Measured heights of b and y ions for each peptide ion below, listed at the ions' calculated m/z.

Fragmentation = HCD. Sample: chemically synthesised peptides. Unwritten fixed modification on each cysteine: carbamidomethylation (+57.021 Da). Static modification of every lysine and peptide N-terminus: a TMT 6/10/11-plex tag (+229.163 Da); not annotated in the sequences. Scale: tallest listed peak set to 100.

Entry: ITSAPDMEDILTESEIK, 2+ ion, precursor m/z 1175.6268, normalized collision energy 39
343.254 82 b1
376.276 98 y1
444.302 53 b2
489.360 56 y2
531.334 100 b3
602.371 93 b4
618.402 18 y3
699.424 3 b5
705.434 46 y4
814.451 43 b6
834.477 20 y5
935.525 33 y6
945.491 7 b7
1048.609 22 y7
1074.534 9 b8
1161.693 16 y8
1189.561 42 b9
1276.720 8 y9
1302.645 11 b10
1405.762 3 y10
1415.729 7 b11
1516.777 1 b12
1536.803 7 y11
1645.819 1 b13
1651.830 2 y12
1748.883 7 y13
1861.894 1 b15
1906.952 1 y15

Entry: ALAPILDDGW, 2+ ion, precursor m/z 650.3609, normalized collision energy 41
205.097 18 y1
262.119 9 y2
301.207 28 b1
414.291 48 b2
485.328 100 b3
582.381 17 b4
695.465 36 b5
808.549 3 b6
923.576 4 b7
1038.603 5 b8

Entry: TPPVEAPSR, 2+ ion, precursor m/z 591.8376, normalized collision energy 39
175.119 24 y1
331.218 74 b1
359.204 11 y3
378.206 12 y7 2+
426.732 27 y8 2+
430.241 57 y4
559.283 7 y5
624.392 11 b4
658.352 7 y6
753.434 26 b5
755.405 25 y7
824.472 12 b6
852.457 100 y8

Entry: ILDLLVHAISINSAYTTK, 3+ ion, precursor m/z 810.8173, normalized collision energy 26
376.276 20 y1
477.323 13 y2
517.334 33 b7 2+
552.853 100 b8 2+
578.371 23 y3
609.395 62 b9 2+
652.911 40 b10 2+
741.434 39 y4
766.474 13 b12 2+
767.925 11 y12 2+
809.990 22 b13 2+
812.472 18 y5
845.509 25 b14 2+
896.602 29 b6
899.504 17 y6
927.040 24 b15 2+
1013.547 46 y7
1126.631 14 y8
1213.663 30 y9
1326.747 10 y10

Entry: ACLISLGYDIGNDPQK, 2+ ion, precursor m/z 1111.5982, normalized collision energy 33
301.207 7 b1
376.276 18 y1
461.238 12 b2
504.334 2 y2
574.322 19 b3
601.387 100 y3
687.406 22 b4
716.414 5 y4
774.438 15 b5
830.457 1 y5
944.544 6 b7
1000.562 6 y7
1107.607 3 b8
1115.589 3 y8
1222.634 8 b9
1278.653 1 y9
1335.718 6 b10
1448.758 1 y11
1535.790 3 y12
1621.809 5 b13

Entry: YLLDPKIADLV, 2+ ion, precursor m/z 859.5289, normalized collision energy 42
231.170 5 y2
393.234 64 b1
506.318 38 b2
594.873 12 b6 2+
619.402 20 b3
651.415 5 b7 2+
686.934 4 b8 2+
734.429 100 b4
744.447 23 b9 2+
887.576 2 y6
984.629 37 y7
1099.656 4 y8
1212.740 2 y9

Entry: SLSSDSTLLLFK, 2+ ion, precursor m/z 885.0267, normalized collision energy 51
317.202 100 b1
376.276 26 y1
430.286 40 b2
517.318 27 b3
523.344 17 y2
604.350 11 b4
636.428 7 y3
719.377 83 b5
749.512 2 y4
806.409 35 b6
907.457 21 b7
1020.541 5 b8
1133.625 1 b9

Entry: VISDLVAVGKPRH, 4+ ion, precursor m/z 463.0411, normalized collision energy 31
156.077 2 y1
308.198 1 y6 3+
329.239 4 b1
331.877 1 y7 3+
364.900 1 y8 3+
409.231 3 y3
412.259 20 y5 2+
442.323 4 b2
461.793 27 y6 2+
497.311 100 y7 2+
529.355 2 b3
546.846 27 y8 2+
603.388 2 y9 2+
644.382 46 b4
757.466 32 b5
856.534 3 b6

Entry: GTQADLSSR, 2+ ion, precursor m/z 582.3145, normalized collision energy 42
175.119 41 y1
262.151 6 y2
287.192 8 b1
349.183 5 y3
388.239 11 b2
462.267 88 y4
516.298 20 b3
577.294 5 y5
587.335 16 b4
648.331 5 y6
702.362 100 b5
776.390 4 y7
815.446 12 b6
877.437 5 y8
902.478 6 b7

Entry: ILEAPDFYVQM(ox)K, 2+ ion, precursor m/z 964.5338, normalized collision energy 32
343.254 69 b1
376.276 25 y1
456.338 41 b2
523.311 10 y2
585.381 100 b3
636.828 2 y8 2+
651.370 14 y3
656.418 86 b4
672.347 1 y9 2+
750.438 7 y4
753.471 2 b5
868.498 35 b6
913.501 5 y5
1015.566 13 b7
1060.570 9 y6
1175.597 1 y7
1178.630 13 b8
1272.650 25 y8
1277.698 13 b9
1343.687 13 y9
1405.756 8 b10
1472.729 7 y10
1552.792 1 b11
1585.813 9 y11

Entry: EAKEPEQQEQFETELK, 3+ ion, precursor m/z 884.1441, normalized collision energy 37
359.213 35 b1
376.276 100 y1
394.258 14 b3 2+
430.250 16 b2
458.779 66 b4 2+
489.360 80 y2
507.305 12 b5 2+
562.313 3 y7 2+
571.827 73 b6 2+
618.402 45 y3
635.856 73 b7 2+
699.885 69 b8 2+
719.450 81 y4
764.406 91 b9 2+
787.508 24 b3
828.436 74 b10 2+
848.493 58 y5
867.941 2 y12 2+
901.970 19 b11 2+
916.550 45 b4
966.491 20 b12 2+
995.561 53 y6
1013.603 3 b5
1017.015 5 b13 2+
1081.536 7 b14 2+
1111.091 2 y14 2+
1123.620 22 y7
1138.078 4 b15 2+
1142.646 15 b6
1146.610 5 y15 2+
1252.662 17 y8
1270.704 11 b7
1380.721 7 y9
1398.763 5 b8
1508.779 3 y10
1527.806 6 b9
1655.864 2 b10
1734.875 8 y12

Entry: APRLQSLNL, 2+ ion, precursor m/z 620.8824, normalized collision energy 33
132.102 5 y1
246.145 28 y2
301.207 53 b1
334.226 5 b4 2+
359.229 2 y3
398.260 11 b2
441.772 14 b6 2+
446.261 2 y4
498.314 32 b7 2+
554.361 6 b3
555.335 100 b8 2+
574.320 1 y5
667.445 2 b4
795.504 3 b5
882.536 3 b6
940.557 28 y8
995.620 7 b7
1109.663 3 b8

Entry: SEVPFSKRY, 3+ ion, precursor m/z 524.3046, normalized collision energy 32
182.081 4 y1
317.202 8 b1
338.182 2 y2
348.224 3 y3 2+
391.740 3 y4 2+
446.245 57 b2
465.274 2 y5 2+
513.800 26 y6 2+
545.313 100 b3
563.335 55 y7 2+
617.366 24 b7 2+
627.856 17 y8 2+
642.366 2 b4
789.434 7 b5
876.466 2 b6
929.541 2 y5
1026.593 16 y6